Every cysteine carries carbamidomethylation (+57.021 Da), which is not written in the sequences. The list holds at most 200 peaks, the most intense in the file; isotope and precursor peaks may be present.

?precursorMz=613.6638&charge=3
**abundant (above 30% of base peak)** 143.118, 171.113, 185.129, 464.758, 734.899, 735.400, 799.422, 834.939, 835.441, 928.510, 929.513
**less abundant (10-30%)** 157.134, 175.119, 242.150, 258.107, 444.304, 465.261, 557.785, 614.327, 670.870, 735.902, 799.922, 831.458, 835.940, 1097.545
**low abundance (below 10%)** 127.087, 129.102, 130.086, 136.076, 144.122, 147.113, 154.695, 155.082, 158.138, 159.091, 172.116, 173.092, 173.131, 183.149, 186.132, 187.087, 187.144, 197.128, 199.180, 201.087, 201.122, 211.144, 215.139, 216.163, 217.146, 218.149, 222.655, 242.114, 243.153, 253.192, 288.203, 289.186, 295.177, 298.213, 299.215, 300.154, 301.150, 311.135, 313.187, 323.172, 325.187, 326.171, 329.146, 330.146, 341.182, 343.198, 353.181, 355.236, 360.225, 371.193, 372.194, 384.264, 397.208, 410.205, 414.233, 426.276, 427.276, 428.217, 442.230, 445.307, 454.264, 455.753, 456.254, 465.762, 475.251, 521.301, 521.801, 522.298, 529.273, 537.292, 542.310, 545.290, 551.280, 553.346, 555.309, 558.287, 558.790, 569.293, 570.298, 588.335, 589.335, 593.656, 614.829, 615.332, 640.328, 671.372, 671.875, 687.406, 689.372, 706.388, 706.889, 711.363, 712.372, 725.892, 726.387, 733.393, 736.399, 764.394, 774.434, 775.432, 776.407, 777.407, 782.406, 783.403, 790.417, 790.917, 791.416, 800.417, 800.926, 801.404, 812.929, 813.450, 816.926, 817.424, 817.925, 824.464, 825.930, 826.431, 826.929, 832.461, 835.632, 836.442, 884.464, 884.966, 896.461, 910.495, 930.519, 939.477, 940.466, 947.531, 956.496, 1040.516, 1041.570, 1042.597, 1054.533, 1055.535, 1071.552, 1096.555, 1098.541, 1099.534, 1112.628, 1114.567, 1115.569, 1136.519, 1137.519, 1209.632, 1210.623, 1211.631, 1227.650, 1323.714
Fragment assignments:
mz,ion
175.119,y1
288.203,y2
444.304,y3
222.655,y3 2+
956.496,y7
529.273,y8 2+
1114.567,y9
557.785,y9 2+
1227.650,y10
670.870,y11 2+
734.899,y13 2+
799.422,y14 2+
834.939,y15 2+
884.464,y16 2+
171.113,b2
242.150,b3
371.193,b4
428.217,b5
427.276,y3-NH3
542.310,y4-NH3
689.372,y5-NH3
939.477,y7-NH3
1040.516,y8-NH3
1096.555,y9-H2O
1097.545,y9-NH3
1209.632,y10-H2O
1210.623,y10-NH3
1323.714,y11-NH3
725.892,y13-H2O 2+
790.417,y14-H2O 2+
825.930,y15-H2O 2+
353.181,b4-H2O
410.205,b5-H2O
143.118,a2
343.198,a4
157.134,internal AL-CO
173.092,internal AE-CO
185.129,internal AL
201.087,internal AE
258.107,internal AEG
298.213,internal ALL
300.154,internal VAE
329.146,internal AEGA
355.236,internal GALL
136.076,Y immonium
144.122,a2 isotope
158.138,internal AL-CO isotope
172.116,b2 isotope
186.132,internal AL isotope
243.153,b3 isotope
299.215,internal ALL isotope
330.146,internal AEGA isotope
372.194,b4 isotope
445.307,y3 isotope
558.287,y9 2+ isotope
558.790,y9 2+ 2nd isotope
671.372,y11 2+ isotope
671.875,y11 2+ 2nd isotope
726.387,y13-H2O 2+ isotope
735.400,y13 2+ isotope
735.902,y13 2+ 2nd isotope
736.399,y13 2+ 3rd isotope
790.917,y14-H2O 2+ isotope
791.416,y14-H2O 2+ 2nd isotope
799.922,y14 2+ isotope
800.417,y14 2+ 2nd isotope
800.926,y14 2+ 3rd isotope
826.431,y15-H2O 2+ isotope
826.929,y15-H2O 2+ 2nd isotope
835.441,y15 2+ isotope
835.940,y15 2+ 2nd isotope
836.442,y15 2+ 3rd isotope
884.966,y16 2+ isotope
1098.541,y9-NH3 isotope
1115.569,y9 isotope
1211.631,y10-NH3 isotope
Putative peptide: AVAEGALLGTYSFDRLR [almost certain]
Elemental formula: C82H131N23O25 | Share of listed intensity explained: 64% | Taxon: Frankia alni | Order not shown by the fragments: Y11-D14

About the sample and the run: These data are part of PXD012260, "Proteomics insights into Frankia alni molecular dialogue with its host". The sample is from Frankia alni ACN14a. Experimental condition: strain: ACN14a. Proteolysis was carried out with trypsin. Source instrument: Q Exactive.